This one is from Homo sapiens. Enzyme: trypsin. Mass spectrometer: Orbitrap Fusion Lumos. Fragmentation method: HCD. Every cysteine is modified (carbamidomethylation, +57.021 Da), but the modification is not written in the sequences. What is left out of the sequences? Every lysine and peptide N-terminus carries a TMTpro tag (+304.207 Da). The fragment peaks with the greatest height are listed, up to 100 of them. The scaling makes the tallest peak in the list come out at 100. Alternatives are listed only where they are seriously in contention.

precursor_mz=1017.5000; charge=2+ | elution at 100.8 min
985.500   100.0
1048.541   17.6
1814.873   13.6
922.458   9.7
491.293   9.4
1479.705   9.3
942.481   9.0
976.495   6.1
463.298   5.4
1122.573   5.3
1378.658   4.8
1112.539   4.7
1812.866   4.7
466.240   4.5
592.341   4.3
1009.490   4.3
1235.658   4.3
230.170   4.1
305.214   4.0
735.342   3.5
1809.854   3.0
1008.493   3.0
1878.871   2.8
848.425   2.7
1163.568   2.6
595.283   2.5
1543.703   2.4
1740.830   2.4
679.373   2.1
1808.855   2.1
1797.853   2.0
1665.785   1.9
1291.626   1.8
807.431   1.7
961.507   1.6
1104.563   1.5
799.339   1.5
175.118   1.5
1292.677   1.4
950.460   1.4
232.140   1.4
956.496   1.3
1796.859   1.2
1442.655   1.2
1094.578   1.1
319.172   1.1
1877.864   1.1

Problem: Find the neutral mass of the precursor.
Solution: A neutral mass of 2032.985 Da follows from (m/z − 1.00728) × 2.

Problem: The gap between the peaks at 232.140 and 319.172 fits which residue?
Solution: Gap of 87.032 observed, consistent with residue mass 87.032 for serine (S).

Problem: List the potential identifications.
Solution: WTSQDSLLGM(+15.99)EFSGR (secure, 99%)

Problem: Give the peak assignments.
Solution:
  175.12 y1
  232.14 y2
  305.21 whole tag
  319.17 y3
  463.30 a1
  466.24 y4
  491.29 b1
  592.34 b2
  595.28 y5
  679.37 b3
  735.34 y7-CH4SO
  799.34 y7
  807.43 b4
  848.43 y8-CH4SO
  922.46 b5
  961.51 y9-CH4SO
  985.50 precursor-CH4SO++
  1008.49 precursor-H2O++
  1009.49 b6
  1048.54 y10-CH4SO
  1094.58 a7
  1104.56 b7-H2O
  1112.54 y10
  1122.57 b7
  1163.57 y11-CH4SO
  1235.66 b8
  1291.63 y12-CH4SO
  1292.68 b9
  1378.66 y13-CH4SO
  1442.66 y13
  1479.71 y14-CH4SO
  1543.70 y14

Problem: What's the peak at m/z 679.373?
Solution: At m/z 679.373: b3, corresponding to the first 3 residues (WTS), charge 1+.

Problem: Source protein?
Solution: Fatty acid synthase (FASN, P49327), residues 1592 to 1606.

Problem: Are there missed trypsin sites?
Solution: No, none.